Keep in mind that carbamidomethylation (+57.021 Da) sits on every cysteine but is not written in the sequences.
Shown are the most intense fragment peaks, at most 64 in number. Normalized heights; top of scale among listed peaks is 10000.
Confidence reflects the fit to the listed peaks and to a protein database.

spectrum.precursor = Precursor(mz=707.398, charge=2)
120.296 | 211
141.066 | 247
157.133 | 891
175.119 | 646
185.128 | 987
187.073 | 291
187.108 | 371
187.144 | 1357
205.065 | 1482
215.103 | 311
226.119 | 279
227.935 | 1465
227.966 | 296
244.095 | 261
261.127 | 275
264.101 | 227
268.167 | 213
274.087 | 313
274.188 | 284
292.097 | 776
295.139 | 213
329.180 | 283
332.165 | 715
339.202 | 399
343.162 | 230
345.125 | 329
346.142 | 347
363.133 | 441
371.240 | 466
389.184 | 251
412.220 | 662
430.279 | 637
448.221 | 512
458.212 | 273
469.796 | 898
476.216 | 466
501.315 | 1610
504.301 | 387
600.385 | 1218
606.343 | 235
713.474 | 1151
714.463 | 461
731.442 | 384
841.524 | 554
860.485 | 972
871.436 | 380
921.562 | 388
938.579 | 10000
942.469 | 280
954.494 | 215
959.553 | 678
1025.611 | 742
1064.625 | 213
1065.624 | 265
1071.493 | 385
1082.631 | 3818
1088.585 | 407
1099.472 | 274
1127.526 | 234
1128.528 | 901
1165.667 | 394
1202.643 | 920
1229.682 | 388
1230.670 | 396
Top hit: ALM(+15.99)GSPQLVAGVVR - 99%
PTMs: oxidation on M3
Chemical formula: C61H108N18O18S
Calculated mass: 1412.7810 Da
Matched intensity: 69%
Bonds covered: 11 of 13
Neutral mass: 1412.781 Da
Annotation:
175.12	y1
274.19	y2
430.28	y4
501.32	y5
600.39	y6
713.47	y7
841.52	y8
938.58	y9
469.80	y9(2+)
1025.61	y10
1082.63	y11
1229.68	y12
185.13	b2
332.17	b3
389.18	b4
476.22	b5
921.56	y9-17
504.30	y10-18(2+)
1064.63	y11-18
1165.67	y12-64
606.34	y12-18(2+)
268.17	b3-64
412.22	b5-64
458.21	b5-18
157.13	a2
448.22	a5
205.07	internal M(+15.99)G
226.12	internal PQ
261.13	internal LM(+15.99)
274.09	internal M(+15.99)GS-18
292.10	internal M(+15.99)GS
339.20	internal PQL
1065.62	y11-18 13C

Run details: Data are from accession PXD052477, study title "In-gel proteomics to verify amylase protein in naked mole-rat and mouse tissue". Species in the dataset: Mus musculus and Heterocephalus glaber. The sample: extract: in-gel tryptic digest. Cleavage enzyme: trypsin. Fragment spectra were generated by HCD and measured on Orbitrap Exploris 480.